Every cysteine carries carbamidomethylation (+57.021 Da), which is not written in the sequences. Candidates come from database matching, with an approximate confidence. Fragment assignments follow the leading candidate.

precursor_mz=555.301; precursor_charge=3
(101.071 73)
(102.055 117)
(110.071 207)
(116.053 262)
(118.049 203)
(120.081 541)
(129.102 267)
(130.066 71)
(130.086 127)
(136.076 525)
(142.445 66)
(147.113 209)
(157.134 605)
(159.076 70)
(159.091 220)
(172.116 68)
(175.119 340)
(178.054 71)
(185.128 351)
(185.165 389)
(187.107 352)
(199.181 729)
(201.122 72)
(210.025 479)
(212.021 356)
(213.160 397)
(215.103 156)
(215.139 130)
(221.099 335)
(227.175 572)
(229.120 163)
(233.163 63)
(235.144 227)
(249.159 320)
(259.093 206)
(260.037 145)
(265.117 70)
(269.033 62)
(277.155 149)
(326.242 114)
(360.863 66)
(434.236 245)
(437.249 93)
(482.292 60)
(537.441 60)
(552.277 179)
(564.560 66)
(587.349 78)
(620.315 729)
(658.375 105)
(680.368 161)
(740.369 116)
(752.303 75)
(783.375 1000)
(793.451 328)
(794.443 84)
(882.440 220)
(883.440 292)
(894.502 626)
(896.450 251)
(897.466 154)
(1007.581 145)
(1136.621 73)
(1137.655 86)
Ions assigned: 175.119 [y1 +R]; 437.249 [y3 +YV]; 552.277 [y4 +D]; 680.368 [y5 +K]; 793.451 [y6 +I]; 894.502 [y7 +T]; 1007.581 [y8 +I]; 1136.621 [y9 +E]; 185.128 [b2 +IA]; 157.134 [a2]; 102.055 [E immonium]; 136.076 [Y immonium]
Suggested sequence: IADVEEITIKDYVR (confident, 99%)
Elemental formula: C74H122N18O25 | Calculated mass: 1662.8829 Da | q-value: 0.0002

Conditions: Enzyme used for proteolysis: trypsin. Spectra were acquired on Orbitrap Fusion. Fragment m/z values are singly charged equivalents where a charge could be assigned, and as recorded otherwise.